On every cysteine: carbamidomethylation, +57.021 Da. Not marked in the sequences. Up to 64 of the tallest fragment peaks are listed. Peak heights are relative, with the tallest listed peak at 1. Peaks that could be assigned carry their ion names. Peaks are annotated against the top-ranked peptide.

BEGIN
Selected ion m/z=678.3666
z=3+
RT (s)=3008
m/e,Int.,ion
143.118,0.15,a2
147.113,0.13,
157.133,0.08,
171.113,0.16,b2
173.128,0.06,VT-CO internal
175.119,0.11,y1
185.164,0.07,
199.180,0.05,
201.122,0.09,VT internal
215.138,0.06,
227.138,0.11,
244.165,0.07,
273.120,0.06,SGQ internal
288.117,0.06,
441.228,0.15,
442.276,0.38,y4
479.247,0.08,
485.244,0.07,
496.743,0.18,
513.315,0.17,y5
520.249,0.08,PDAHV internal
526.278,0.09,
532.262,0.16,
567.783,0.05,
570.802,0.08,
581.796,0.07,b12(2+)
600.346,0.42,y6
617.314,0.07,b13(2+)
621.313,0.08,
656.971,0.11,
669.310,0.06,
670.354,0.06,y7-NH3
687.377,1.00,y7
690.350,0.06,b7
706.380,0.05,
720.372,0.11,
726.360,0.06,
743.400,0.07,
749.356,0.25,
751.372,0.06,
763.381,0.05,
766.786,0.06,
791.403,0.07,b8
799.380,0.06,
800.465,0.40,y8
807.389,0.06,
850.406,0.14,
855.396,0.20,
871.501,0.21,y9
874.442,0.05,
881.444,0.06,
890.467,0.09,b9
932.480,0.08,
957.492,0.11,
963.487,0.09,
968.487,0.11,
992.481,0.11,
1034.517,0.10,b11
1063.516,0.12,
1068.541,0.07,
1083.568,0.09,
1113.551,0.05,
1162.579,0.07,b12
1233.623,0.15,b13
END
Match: VAPDAHVTVSGQALSSAPLGR
Posterior probability: 99%
Modified residues: none
Elemental formula: C87H145N27O29
Theoretical neutral mass: 2032.0702 Da
Matched intensity: 51%
Bond coverage: 12 of 20
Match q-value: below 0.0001
Neutral mass: 2032.078 Da
Another precursor seems to contribute: CGVKPEQIGVITPYEGQR, charge 3, m/z 677.68; its peaks: 749.356 = y6 | 799.380 = b7 | 850.406 = y7 | 963.487 = y8

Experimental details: The sample was prepared from Nasonia vitripennis. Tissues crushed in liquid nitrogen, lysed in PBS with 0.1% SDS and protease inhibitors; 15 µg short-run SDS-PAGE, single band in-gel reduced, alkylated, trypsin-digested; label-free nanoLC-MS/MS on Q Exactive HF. Digestion of the proteins employed trypsin. Instrument for these spectra: Q Exactive HF.